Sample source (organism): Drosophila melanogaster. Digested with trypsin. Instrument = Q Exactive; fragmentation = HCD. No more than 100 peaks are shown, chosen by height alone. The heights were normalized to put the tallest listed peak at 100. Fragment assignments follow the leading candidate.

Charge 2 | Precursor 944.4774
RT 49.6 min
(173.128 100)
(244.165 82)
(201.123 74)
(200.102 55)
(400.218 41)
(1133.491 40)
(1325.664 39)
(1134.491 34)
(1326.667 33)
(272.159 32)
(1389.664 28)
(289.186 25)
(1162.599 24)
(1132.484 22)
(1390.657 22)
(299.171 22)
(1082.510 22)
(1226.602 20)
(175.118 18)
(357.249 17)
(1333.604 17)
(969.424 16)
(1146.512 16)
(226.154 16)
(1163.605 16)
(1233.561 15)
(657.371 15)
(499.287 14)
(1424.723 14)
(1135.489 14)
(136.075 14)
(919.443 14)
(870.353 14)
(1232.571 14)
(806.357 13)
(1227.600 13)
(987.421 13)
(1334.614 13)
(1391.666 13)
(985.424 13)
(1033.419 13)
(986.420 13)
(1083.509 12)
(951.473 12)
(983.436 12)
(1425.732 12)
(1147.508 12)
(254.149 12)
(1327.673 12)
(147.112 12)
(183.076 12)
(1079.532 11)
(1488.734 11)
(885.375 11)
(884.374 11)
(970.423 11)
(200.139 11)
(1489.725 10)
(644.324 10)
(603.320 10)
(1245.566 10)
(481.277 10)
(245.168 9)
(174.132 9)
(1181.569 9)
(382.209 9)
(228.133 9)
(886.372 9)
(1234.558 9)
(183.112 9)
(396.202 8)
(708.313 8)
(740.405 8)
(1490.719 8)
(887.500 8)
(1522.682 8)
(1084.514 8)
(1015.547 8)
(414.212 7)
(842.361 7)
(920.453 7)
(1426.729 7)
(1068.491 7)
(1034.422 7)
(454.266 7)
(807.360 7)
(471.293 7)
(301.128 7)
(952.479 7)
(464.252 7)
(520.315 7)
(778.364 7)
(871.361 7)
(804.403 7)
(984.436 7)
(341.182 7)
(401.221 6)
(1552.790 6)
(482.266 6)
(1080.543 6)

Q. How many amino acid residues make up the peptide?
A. 15 amino acid residues.

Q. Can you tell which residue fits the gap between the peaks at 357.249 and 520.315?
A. The separation is 163.066, consistent with tyrosine (Y) at residue mass 163.063.

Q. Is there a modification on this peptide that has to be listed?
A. Yes. To be listed: oxidation on M10.

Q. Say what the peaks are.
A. imm Y at 136.08 | y1 at 147.11 | a2 at 173.13 | a2 iso1 at 174.13 | b2-H2O at 183.11 | int(AQ) at 200.10 | int(QV-CO) at 200.14 | b2 at 201.12 | y2-H2O at 226.15 | int(QV) at 228.13 | y2 at 244.17 | y2 iso1 at 245.17 | b3-H2O at 254.15 | b3 at 272.16 | int(AQV) at 299.17 | int(HY) at 301.13 | y3 at 357.25 | b4-H2O at 382.21 | b4 at 400.22 | b4 iso1 at 401.22 | int(HYL) at 414.21 | a5 at 471.29 | b5-H2O at 481.28 | b5-NH3 at 482.27 | b5 at 499.29 | y4 at 520.32 | y5 at 657.37 | y6-CH4SO at 740.41 | y6 at 804.40 | y7 at 951.47 | y7 iso1 at 952.48 | y8 at 1079.53 | y8 iso1 at 1080.54 | y9-CH4SO at 1162.60 | y9-CH4SO iso1 at 1163.61 | y9 at 1226.60 | y9 iso1 at 1227.60 | y10-CH4SO at 1325.66 | y10-CH4SO iso1 at 1326.67 | y10-CH4SO iso2 at 1327.67 | y10 at 1389.66 | y10 iso1 at 1390.66 | y10 iso2 at 1391.67 | y11-CH4SO at 1424.72 | y11-CH4SO iso1 at 1425.73 | y11-CH4SO iso2 at 1426.73 | y11 at 1488.73 | y11 iso1 at 1489.73 | y11 iso2 at 1490.72 | y12-CH4SO at 1552.79

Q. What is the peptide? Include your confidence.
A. SIAQVYFQFM[Oxidation]HYLPK
Match confidence: secure

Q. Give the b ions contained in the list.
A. b2, b3, b4 and b5.

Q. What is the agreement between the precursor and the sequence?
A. The error is +0.7 ppm, given a calculated m/z of 944.4767.